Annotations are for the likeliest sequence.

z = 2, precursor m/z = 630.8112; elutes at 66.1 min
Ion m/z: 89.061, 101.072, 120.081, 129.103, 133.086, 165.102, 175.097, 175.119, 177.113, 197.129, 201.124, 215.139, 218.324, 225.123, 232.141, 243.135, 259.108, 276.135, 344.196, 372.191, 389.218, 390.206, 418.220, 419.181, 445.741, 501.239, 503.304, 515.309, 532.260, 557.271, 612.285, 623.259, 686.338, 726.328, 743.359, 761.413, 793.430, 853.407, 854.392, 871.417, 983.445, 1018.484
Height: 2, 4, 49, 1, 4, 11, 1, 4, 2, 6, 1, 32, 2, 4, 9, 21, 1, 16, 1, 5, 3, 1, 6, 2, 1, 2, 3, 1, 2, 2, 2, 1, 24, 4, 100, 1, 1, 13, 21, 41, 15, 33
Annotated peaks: 175.119: y1; 232.141: y2; 418.220: y3; 532.260: y4; 686.338: y6; 743.359: y7; 871.417: y8; 1018.484: y9; 243.135: b2; 390.206: b3; 612.285: y5-NH3; 726.328: y7-NH3; 854.392: y8-NH3; 225.123: b2-H2O; 372.191: b3-H2O; 501.239: b4-NH3; 557.271: b5-H2O; 215.139: a2; 276.135: int FQ; 389.218: int LFQ; 101.072: imm. Q; 120.081: imm. F
Candidate peptides:
  ELFQGGPNWGR (99%)
Mods: none
Chemical formula: C57H81N17O16
Theoretical neutral mass: 1259.6047 Da
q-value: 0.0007
Precursor neutral mass: 1259.608 Da

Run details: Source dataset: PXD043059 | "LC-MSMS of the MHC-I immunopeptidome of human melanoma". Sample origin: Homo sapiens. Sample details: extract: MHC class I immunoprecipitated peptides. No digest: the peptides were measured without adding a protease. Acquisition was done on orbitrap.